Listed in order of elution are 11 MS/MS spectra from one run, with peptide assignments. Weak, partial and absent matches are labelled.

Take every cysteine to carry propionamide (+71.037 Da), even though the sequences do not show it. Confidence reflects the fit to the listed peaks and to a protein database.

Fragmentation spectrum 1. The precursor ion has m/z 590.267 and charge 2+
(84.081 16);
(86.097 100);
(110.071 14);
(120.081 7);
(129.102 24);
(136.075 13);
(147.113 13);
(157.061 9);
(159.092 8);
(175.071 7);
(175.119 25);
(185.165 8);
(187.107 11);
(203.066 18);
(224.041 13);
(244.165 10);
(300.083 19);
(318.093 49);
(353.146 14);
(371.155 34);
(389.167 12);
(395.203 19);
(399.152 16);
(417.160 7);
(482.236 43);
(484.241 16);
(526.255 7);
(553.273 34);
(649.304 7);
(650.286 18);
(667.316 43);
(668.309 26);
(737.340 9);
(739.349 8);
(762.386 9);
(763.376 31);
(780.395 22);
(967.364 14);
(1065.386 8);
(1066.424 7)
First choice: SDDVIN[Ammonia-loss]ASGYR 0.40 / another sequence or form 0.60
Precursor neutral mass: 1178.519 Da
Interpreted peaks: 175.119 y1+, 395.203 y3+, 482.236 y4+, 553.273 y5+, 650.286 y6+, 763.376 y7+, 203.066 b2+, 318.093 b3+, 417.160 b4+, 300.083 b3-H2O+, 399.152 b4-H2O+, 175.071 a2+, 389.167 a4+, 86.097 Imm-L/I, 136.075 Imm-Y

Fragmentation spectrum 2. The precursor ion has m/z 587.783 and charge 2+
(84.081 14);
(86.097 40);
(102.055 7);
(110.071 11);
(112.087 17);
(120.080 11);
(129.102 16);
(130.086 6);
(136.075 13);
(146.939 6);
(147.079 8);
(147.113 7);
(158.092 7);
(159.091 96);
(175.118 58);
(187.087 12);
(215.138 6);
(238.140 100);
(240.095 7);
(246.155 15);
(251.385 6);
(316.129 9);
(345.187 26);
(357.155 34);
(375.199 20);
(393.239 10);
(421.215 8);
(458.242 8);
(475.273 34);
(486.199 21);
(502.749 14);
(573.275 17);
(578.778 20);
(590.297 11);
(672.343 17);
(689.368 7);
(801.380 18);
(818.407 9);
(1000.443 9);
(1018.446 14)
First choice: [Formyl]-AAWEVDSGRR 0.90
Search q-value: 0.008 | Precursor neutral mass: 1173.551 Da
Interpreted peaks: 175.118 y1+, 475.273 y4+, 590.297 y5+, 689.368 y6+, 345.187 y6++, 818.407 y7+, 502.749 y8++, 357.155 b3+, 486.199 b4+, 1000.443 b9+, 158.092 y1-NH3+, 458.242 y4-NH3+, 573.275 y5-NH3+, 672.343 y6-NH3+, 801.380 y7-NH3+, 578.778 prec-H2O++, 316.129 internal WE, 102.055 Imm-E, 112.087 Imm-R-NH3, 159.091 Imm-W

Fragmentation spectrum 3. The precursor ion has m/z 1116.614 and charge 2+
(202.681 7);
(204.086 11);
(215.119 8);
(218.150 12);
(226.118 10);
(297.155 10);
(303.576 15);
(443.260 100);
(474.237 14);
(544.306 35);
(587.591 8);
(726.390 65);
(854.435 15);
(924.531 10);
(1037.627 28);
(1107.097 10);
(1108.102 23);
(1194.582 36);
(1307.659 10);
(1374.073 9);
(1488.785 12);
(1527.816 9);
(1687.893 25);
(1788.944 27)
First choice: LRVNAGDQPGADLGPLITPQAK with an M+1 precursor 0.90
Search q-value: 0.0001 | Precursor neutral mass: 2231.213 Da (M+1 peak)
Interpreted peaks: 218.150 y2+, 443.260 y4+, 544.306 y5+, 924.531 y9+, 1037.627 y10+, 726.390 b7+, 854.435 b8+, 1194.582 b12+, 1307.659 b13+, 1687.893 b17+, 1788.944 b18+, 1488.785 y15-NH3+, 1107.097 prec-H2O++, 226.118 internal QP, 297.155 internal PQA

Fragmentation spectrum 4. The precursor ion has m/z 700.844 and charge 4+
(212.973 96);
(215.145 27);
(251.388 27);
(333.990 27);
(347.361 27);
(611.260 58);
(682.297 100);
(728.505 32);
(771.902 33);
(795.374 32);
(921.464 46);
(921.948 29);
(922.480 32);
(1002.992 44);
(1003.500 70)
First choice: HIDCAAIYGNETEIGEALKENVGPGK with an M+1 precursor 0.40 / HIDCAAIYGNETEIGEALKEN[Deamidated]VGPGK 0.15 / another sequence or form 0.45
The 1 Da shift has two readings: isotope or deamidation.
Precursor neutral mass: 2799.347 Da (M+1 peak)
Interpreted peaks, assuming the first: 921.464 y18++, 1002.992 y19++, 611.260 b5+, 682.297 b6+, 795.374 b7+, 1003.500 y19++ isotope

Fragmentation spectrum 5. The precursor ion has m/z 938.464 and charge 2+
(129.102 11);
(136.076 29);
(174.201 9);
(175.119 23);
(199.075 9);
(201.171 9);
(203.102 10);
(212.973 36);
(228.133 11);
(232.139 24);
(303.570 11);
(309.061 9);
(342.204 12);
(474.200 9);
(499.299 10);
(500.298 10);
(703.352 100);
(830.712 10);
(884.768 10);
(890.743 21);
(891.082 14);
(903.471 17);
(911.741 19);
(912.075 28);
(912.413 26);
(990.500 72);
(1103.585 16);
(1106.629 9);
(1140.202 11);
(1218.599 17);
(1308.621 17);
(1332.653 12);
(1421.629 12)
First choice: LDLSNNDISSLPCSLGR with an M+1 precursor 0.65 / LDLSN[Deamidated]NDISSLPCSLGR 0.30
The 1 Da shift has two readings: isotope or deamidation.
Precursor neutral mass: 1874.913 Da (M+1 peak)
Interpreted peaks, assuming the first: 175.119 y1+, 232.139 y2+, 703.352 y6+, 903.471 y8+, 990.500 y9+, 1103.585 y10+, 1218.599 y11+, 1332.653 y12+, 342.204 b3+

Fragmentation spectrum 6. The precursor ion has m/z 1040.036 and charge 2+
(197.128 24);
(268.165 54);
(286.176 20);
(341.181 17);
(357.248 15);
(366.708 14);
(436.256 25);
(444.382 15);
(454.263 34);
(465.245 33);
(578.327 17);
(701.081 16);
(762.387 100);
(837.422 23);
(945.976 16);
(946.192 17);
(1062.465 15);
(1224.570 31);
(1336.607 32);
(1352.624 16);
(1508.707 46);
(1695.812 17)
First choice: LTAVSVGVQGSGWGW[Oxidation]LGFNK 0.40 / another sequence or form 0.60
Precursor neutral mass: 2078.057 Da
Interpreted peaks: 465.245 y4+, 578.327 y5+, 837.422 y7+, 1224.570 y11+, 1352.624 y12+, 1508.707 y14+, 286.176 b3+, 197.128 b2-H2O+, 268.165 b3-H2O+, 454.263 b5-H2O+

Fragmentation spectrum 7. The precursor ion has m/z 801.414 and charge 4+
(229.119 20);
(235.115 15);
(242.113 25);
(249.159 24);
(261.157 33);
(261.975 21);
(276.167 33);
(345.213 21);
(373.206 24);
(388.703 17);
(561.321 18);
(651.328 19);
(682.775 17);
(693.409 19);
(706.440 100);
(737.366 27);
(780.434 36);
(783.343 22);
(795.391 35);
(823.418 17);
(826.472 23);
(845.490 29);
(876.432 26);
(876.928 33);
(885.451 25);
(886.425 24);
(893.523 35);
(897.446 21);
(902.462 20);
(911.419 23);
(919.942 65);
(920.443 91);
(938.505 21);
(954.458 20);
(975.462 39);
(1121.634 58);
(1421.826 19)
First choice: IYPHGLVLLDLQSYDGDAQ[Deamidated]GKEVDSLLNK with an M+1 precursor 0.30 / IYPHGLVLLDLQSYDGDAQGKEVDSLLN[Deamidated]K with an M+1 precursor 0.25 / IYPHGLVLLDLQ[Deamidated]SYDGDAQGKEVDSLLNK with an M+1 precursor 0.20 / IYPHGLVLLDLQSYDGDAQGKEVDSLLNK with an M+2 precursor 0.15
The 1 Da shift has two readings: isotope or deamidation.
Precursor neutral mass: 3201.627 Da (M+1 peak)
Interpreted peaks, assuming the first: 261.157 y2+, 795.391 y15++, 876.928 y16++, 920.443 y17++, 780.434 b7+, 893.523 b8+, 1121.634 b10+, 561.321 b10++, 911.419 y17-H2O++, 975.462 y18-H2O++, 249.159 a2+

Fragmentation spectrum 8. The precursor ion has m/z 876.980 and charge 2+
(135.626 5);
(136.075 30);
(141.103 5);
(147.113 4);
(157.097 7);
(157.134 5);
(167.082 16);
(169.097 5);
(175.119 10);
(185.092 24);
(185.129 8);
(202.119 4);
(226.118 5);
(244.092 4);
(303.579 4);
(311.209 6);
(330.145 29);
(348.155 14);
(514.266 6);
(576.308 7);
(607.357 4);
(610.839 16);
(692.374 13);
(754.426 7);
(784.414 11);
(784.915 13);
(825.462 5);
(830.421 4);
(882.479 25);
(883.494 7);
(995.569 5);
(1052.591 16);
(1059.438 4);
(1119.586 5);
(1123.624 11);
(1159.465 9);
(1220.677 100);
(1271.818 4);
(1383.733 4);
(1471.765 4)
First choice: LAPSYPAGLGAFGVYLR with an M+1 precursor 0.99
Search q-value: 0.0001 | Precursor neutral mass: 1751.945 Da (M+1 peak)
Interpreted peaks: 175.119 y1+, 607.357 y5+, 754.426 y6+, 825.462 y7+, 882.479 y8+, 995.569 y9+, 1052.591 y10+, 1123.624 y11+, 1220.677 y12+, 610.839 y12++, 1383.733 y13+, 692.374 y13++, 784.414 y15++, 185.129 b2+, 514.266 b5-H2O+, 157.134 a2+, 141.103 internal AP-CO, 157.097 internal GV, 167.082 internal PS-H2O, 169.097 internal AP, 185.092 internal PS, 226.118 internal PAG, 330.145 internal PSY-H2O, 348.155 internal PSY, 136.075 Imm-Y, 784.915 y15++ isotope

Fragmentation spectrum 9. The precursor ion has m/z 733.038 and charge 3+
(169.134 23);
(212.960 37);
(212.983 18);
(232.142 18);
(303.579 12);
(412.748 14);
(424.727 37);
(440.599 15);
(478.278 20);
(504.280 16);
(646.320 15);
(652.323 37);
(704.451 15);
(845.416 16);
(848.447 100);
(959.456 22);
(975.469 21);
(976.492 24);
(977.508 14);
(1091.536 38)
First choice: INASM[Oxidation]LAQFIDQPVCFVGR with an M+1 precursor 0.90
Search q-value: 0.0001 | Precursor neutral mass: 2196.092 Da (M+1 peak)
Interpreted peaks: 232.142 y2+, 478.278 y4+, 652.323 y5+, 848.447 y7+, 424.727 y7++, 976.492 y8+, 1091.536 y9+, 646.320 b6+, 845.416 b8+, 975.469 b9-NH3+

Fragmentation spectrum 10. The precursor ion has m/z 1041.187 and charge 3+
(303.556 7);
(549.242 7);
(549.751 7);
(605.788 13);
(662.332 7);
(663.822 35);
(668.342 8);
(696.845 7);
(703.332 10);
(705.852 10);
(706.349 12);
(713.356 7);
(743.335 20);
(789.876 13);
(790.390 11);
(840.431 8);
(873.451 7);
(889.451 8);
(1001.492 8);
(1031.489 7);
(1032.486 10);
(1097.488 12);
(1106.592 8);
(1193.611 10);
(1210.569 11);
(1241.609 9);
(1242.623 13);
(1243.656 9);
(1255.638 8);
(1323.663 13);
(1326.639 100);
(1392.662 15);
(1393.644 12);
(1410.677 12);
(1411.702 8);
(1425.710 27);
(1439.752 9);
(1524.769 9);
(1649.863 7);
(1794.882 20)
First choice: DADGRLDPQELLSWVVPNNQGIAQEEAR with an M+1 precursor 0.90
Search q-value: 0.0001 | Precursor neutral mass: 3120.539 Da (M+1 peak)
Interpreted peaks: 703.332 y6+, 873.451 y8+, 1001.492 y9+, 1326.639 y12+, 663.822 y12++, 1425.710 y13+, 713.356 y13++, 1524.769 y14+, 743.335 b7+, 1097.488 b10+, 549.242 b10++, 1210.569 b11+, 605.788 b11++, 1323.663 b12+, 662.332 b12++, 1410.677 b13+, 705.852 b13++, 1794.882 b16+, 1392.662 b13-H2O+, 1393.644 b13-NH3+, 696.845 b13-H2O++, 789.876 b14-H2O++, 889.451 b16-NH3++, 706.349 b13++ isotope

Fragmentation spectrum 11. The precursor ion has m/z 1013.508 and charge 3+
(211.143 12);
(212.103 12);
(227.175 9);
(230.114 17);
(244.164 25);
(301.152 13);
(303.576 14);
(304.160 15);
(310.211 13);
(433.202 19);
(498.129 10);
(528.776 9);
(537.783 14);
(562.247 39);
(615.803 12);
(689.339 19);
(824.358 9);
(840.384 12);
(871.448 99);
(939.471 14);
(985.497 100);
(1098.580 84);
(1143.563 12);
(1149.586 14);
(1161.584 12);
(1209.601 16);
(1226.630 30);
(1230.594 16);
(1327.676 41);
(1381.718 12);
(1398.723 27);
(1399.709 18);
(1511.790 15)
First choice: LLM[Oxidation]SDGLNTLSSFMLATQLNPLVEEER with an M+1 precursor 0.75 / LLM[Oxidation]SDGLN[Deamidated]TLSSFMLATQLNPLVEEER 0.10 / LLMSDGLNTLSSFM[Oxidation]LATQLNPLVEEER with an M+1 precursor 0.05
Precursor neutral mass: 3037.502 Da (M+1 peak)
Interpreted peaks, assuming the first: 304.160 y2+, 433.202 y3+, 562.247 y4+, 871.448 y7+, 985.497 y8+, 1098.580 y9+, 1226.630 y10+, 1327.676 y11+, 1398.723 y12+, 1511.790 y13+, 227.175 b2+, 1161.584 b11+, 1209.601 y10-NH3+, 1381.718 y12-NH3+, 310.211 b3-CH4SO+, 1143.563 b11-H2O+, 1230.594 b12-H2O+, 211.143 internal PL, 212.103 internal NP, 230.114 internal TQ, 301.152 internal ATQ

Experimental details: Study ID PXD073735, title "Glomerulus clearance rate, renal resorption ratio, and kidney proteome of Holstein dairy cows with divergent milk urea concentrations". In terms of species, the sample is from Bos taurus. The digestion used trypsin. Instrument | Q Exactive HF.